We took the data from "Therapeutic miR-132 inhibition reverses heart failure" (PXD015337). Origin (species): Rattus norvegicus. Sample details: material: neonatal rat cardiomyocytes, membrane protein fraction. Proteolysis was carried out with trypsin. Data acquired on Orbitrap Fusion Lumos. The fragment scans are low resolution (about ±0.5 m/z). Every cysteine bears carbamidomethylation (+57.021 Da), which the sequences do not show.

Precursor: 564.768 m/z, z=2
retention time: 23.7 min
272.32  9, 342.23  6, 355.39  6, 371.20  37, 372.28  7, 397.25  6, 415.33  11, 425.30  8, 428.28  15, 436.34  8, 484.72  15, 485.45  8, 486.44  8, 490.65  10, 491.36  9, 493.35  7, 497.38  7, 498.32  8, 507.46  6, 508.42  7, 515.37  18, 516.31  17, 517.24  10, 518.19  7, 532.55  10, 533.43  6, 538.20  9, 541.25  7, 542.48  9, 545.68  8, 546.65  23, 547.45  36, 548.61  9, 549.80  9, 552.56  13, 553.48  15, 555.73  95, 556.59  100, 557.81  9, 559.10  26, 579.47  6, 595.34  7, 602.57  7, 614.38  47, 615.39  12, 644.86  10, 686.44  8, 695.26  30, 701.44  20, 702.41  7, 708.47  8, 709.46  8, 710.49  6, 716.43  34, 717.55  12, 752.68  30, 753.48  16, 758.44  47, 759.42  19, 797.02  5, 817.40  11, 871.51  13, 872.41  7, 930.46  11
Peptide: CPLGSPMNPR 99%
From protein: Endothelin-converting enzyme 1 (Ece1, P42893)
Residues: 747-756
Residues whose order the peaks leave open: C1-P2, P6-N8, P9-R10
Fragment ions:
272.32 y2
614.38 y5
701.44 y6
758.44 y7
871.51 y8
436.34 y8²⁺
371.20 b3
428.28 b4
515.37 b5
497.38 b5-H2O
595.34 b6-NH3
555.73 p-H2O²⁺
372.28 b3 M+1
615.39 y5 M+1
702.41 y6 M+1
759.42 y7 M+1
872.41 y8 M+1